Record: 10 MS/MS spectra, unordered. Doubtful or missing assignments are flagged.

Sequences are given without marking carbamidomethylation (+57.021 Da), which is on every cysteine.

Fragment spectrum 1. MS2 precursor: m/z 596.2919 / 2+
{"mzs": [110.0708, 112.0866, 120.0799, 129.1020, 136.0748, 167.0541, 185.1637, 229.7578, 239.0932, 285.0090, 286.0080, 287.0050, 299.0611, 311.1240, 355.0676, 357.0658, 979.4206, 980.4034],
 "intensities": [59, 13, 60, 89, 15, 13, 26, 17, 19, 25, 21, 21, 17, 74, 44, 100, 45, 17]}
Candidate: no confident match
Precursor neutral mass: 1190.569 Da

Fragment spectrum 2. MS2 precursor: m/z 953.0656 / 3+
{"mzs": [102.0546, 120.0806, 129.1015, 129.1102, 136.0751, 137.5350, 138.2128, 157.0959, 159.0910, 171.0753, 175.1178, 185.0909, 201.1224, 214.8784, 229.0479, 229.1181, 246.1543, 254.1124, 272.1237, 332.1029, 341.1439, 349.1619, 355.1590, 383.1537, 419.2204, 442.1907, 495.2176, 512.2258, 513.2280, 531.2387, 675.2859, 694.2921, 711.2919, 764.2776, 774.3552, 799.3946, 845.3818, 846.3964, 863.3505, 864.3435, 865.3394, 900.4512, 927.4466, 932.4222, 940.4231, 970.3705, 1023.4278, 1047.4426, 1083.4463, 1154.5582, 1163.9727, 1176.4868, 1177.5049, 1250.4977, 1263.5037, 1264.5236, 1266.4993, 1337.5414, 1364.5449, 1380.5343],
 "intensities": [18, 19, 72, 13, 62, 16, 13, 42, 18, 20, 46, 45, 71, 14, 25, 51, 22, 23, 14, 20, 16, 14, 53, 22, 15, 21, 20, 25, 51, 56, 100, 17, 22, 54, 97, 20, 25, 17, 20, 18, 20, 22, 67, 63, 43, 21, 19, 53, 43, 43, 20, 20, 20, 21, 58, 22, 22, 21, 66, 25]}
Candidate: none found
Precursor neutral mass: 2856.175 Da

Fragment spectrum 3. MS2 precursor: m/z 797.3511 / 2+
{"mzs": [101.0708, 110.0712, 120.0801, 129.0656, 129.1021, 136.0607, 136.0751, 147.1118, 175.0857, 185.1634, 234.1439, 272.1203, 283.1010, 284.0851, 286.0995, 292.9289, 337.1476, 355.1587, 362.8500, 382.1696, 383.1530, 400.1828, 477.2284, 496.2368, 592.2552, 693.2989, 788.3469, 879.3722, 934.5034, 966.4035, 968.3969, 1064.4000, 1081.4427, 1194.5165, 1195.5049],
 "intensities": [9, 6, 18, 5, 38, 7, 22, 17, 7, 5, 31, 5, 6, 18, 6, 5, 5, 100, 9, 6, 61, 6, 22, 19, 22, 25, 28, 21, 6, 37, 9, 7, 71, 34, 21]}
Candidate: no reliable match
Precursor neutral mass: 1592.688 Da

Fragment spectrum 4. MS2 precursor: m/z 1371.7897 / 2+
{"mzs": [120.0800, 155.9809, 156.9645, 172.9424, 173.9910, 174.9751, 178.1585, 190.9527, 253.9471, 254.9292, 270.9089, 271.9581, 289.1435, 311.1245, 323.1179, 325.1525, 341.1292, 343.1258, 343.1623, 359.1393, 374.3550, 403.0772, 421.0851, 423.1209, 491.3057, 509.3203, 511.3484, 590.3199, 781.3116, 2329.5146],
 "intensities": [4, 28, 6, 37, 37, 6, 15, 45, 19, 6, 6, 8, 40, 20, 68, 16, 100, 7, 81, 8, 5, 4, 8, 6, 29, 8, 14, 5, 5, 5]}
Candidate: no reliable match
Precursor neutral mass: 2741.565 Da

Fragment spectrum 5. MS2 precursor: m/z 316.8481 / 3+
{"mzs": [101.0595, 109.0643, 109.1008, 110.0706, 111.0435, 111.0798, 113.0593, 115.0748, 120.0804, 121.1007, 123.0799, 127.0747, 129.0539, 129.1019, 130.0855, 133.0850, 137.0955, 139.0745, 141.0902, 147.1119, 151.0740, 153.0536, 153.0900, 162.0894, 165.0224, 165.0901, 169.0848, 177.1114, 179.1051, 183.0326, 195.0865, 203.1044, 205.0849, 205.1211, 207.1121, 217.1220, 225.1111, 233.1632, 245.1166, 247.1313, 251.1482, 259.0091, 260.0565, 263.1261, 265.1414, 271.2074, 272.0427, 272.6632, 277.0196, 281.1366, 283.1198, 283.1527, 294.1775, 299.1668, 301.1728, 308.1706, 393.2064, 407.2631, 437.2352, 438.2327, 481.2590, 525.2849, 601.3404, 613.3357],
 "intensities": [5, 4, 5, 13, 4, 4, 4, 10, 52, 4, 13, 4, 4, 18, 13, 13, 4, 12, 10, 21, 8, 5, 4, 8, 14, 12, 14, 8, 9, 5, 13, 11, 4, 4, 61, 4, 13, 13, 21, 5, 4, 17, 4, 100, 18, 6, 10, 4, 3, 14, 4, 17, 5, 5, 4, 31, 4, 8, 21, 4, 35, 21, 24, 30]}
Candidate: SFLGHLFK (80%)
Precursor neutral mass: 947.522 Da
Peak labels: 147.1119 y1 | 294.1775 y2 | 407.2631 y3 | 272.6632 y4^2 | 601.3404 y5 | 301.1728 y5^2 | 129.1019 y1-18 | 130.0855 y1-17 | 207.1121 a2 | 308.1706 internal LGH | 110.0706 H immonium | 120.0804 F immonium

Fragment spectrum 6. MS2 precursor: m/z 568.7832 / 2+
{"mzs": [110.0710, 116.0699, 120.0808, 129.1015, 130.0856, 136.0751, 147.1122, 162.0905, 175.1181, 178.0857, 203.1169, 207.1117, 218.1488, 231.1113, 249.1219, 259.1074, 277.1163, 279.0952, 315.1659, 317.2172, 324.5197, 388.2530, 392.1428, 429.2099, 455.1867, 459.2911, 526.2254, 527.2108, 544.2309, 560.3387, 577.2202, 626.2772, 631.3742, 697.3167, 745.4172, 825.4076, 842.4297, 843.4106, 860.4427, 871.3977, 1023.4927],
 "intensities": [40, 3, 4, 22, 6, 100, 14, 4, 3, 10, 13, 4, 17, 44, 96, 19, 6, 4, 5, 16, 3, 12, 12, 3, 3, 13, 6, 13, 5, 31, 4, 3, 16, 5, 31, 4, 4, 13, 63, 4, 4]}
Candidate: unassigned
Precursor neutral mass: 1135.552 Da

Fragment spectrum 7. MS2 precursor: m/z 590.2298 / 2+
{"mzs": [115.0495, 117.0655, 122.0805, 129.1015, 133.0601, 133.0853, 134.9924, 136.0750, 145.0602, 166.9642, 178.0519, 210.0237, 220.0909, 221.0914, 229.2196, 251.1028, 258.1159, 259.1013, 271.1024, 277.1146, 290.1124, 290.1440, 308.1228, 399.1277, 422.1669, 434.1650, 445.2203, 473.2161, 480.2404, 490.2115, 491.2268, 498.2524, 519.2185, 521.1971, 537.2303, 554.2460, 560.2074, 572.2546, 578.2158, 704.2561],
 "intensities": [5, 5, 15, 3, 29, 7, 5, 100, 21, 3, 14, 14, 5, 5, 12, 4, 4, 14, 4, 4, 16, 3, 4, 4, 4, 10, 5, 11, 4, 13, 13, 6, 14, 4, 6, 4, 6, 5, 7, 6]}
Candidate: unidentified
Precursor neutral mass: 1178.445 Da

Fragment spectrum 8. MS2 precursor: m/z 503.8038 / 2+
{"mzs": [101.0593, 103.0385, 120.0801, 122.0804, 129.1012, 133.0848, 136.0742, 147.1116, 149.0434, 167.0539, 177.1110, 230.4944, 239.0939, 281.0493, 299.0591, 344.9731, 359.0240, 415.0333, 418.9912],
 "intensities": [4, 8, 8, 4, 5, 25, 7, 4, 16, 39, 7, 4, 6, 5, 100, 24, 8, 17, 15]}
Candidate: none found
Precursor neutral mass: 1005.593 Da

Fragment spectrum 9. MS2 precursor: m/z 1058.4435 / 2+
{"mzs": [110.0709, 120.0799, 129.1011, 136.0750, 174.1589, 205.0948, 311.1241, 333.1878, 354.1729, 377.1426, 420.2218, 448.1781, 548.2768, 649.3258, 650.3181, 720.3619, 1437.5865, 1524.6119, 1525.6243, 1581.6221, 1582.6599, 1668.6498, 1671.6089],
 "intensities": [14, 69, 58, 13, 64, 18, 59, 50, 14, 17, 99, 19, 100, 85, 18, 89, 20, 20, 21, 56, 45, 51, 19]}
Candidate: no reliable match
Precursor neutral mass: 2114.872 Da

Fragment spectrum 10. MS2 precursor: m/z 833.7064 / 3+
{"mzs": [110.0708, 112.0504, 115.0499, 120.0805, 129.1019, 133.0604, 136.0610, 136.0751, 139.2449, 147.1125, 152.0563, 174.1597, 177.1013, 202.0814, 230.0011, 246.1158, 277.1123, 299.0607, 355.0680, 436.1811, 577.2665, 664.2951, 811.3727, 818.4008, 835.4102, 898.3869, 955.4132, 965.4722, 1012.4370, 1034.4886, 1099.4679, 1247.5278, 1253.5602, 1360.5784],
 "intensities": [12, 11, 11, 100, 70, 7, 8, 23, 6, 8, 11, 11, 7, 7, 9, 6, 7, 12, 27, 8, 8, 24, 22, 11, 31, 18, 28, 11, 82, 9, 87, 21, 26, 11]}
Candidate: unassigned
Precursor neutral mass: 2498.097 Da

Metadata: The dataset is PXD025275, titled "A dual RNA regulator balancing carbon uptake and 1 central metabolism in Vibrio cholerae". Sample from Vibrio cholerae O1 biovar El Tor str. N16961. Sample conditions: material: cell lysate immunoprecipitate; genotype: wild type with SPA-tagged vcdP over-expression plasmid; treatment: anti-FLAG pull-down; medium: LB; time: mid-log phase. Enzyme used for proteolysis: trypsin. Instrument: Q Exactive Plus (fragmentation by HCD).